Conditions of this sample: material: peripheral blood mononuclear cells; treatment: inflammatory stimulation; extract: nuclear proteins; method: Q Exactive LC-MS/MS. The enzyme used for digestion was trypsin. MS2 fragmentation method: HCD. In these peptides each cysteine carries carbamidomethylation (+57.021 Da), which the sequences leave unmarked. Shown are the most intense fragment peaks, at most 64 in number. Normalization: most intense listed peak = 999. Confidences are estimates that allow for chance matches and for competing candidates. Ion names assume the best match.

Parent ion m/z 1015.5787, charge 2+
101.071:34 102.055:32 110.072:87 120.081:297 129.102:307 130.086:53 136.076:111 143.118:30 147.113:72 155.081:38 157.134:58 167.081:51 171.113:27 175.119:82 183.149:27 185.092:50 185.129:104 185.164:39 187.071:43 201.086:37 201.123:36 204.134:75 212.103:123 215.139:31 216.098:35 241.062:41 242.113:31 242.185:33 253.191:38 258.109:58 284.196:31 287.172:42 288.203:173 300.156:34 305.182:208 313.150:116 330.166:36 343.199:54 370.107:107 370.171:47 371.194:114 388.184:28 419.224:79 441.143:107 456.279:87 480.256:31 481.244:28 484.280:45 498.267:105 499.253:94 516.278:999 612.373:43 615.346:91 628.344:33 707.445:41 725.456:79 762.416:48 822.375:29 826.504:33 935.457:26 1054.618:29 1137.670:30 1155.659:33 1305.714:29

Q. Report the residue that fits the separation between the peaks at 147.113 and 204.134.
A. Observed difference: 57.021. Matching residue: glycine (G). Residue mass: 57.021.

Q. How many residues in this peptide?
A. 19 residues long.

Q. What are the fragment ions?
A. 147.11 [y1], 204.13 [y2], 305.18 [y3], 419.22 [y4], 516.28 [y5], 615.35 [y6], 762.42 [y7], 1305.71 [y12], 185.13 [b2], 371.19 [b4], 484.28 [b5], 612.37 [b6], 725.46 [b7], 826.50 [b8], 1054.62 [b10], 1155.66 [b11], 129.10 [y1-H2O], 130.09 [y1-NH3], 287.17 [y3-H2O], 498.27 [y5-H2O], 499.25 [y5-NH3], 707.45 [b7-H2O], 157.13 [a2], 343.20 [a4], 456.28 [a5], 143.12 [int(GL-CO)], 171.11 [int(GL)], 187.07 [int(EG)], 201.09 [int(AE)], 212.10 [int(PN)], 215.14 [int(LT)], 216.10 [int(NT)], 242.19 [int(LK)], 258.11 [int(AEG)], 300.16 [int(EGL)], 313.15 [int(PNT)], 330.17 [int(TLD)], 370.17 [int(PNTG)], 102.06 [imm E], 120.08 [imm F]

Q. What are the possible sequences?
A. LAEGLKLTLDTIFVPNTGK, almost certain

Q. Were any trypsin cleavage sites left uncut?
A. 1 missed: after K6.